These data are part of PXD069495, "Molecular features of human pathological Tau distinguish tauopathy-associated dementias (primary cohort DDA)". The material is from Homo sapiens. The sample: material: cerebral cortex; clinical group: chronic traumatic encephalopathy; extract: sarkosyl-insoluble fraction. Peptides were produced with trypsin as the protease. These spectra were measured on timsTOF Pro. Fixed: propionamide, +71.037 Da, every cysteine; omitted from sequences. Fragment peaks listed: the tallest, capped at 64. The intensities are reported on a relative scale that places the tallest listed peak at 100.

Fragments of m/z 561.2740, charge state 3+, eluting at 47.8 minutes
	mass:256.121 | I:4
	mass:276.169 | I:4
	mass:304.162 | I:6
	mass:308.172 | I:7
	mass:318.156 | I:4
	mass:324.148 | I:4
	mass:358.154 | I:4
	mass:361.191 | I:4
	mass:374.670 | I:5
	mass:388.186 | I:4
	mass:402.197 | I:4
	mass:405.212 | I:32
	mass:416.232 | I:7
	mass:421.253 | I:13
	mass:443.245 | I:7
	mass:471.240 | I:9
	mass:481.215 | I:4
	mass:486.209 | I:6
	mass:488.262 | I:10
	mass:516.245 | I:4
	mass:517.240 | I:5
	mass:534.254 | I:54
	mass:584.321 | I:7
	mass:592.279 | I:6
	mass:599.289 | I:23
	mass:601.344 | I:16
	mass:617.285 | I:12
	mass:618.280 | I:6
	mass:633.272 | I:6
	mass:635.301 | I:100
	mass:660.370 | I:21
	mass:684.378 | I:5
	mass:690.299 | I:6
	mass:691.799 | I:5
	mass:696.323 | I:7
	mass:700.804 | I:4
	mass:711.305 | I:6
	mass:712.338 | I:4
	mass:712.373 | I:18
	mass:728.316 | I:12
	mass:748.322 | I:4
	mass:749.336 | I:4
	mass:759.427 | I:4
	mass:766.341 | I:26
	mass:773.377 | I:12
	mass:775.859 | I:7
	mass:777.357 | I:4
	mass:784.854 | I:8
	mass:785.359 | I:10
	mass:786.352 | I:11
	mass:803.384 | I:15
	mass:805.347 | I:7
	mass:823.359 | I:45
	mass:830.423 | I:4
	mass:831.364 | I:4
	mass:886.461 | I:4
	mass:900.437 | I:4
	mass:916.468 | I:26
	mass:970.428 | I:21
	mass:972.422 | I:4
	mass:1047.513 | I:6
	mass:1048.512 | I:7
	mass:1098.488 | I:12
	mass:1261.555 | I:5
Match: LLGHYQFGMTETER
How sure: very high
Elemental formula: C74H112N20O23S; Calculated mass: 1680.7930 Da; Intensity explained: 67%; Backbone bonds with an ion: 11 of 13; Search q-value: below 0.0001; From protein: Small G protein signaling modulator 1 (SGSM1, Q2NKQ1); Taxon: Homo sapiens; Peptide ends: one end was not made by the enzyme
Marked peaks: 304.162: y2, 405.212: y3, 534.254: y4, 635.301: y5, 318.156: y5 2+, 766.341: y6, 823.359: y7, 970.428: y8, 1098.488: y9, 1261.555: y10, 728.316: y12 2+, 784.854: y13 2+, 421.253: b4, 584.321: b5, 712.373: b6, 916.468: b8, 1047.513: b9, 388.186: y3-NH3, 516.245: y4-H2O, 617.285: y5-H2O, 618.280: y5-NH3, 748.322: y6-H2O, 374.670: y6-H2O 2+, 805.347: y7-H2O, 775.859: y13-H2O 2+, 308.172: int(LGH), 358.154: int(GHY), 486.209: int(GHYQ), 785.359: y13 2+ 13C, 1048.512: b9 13C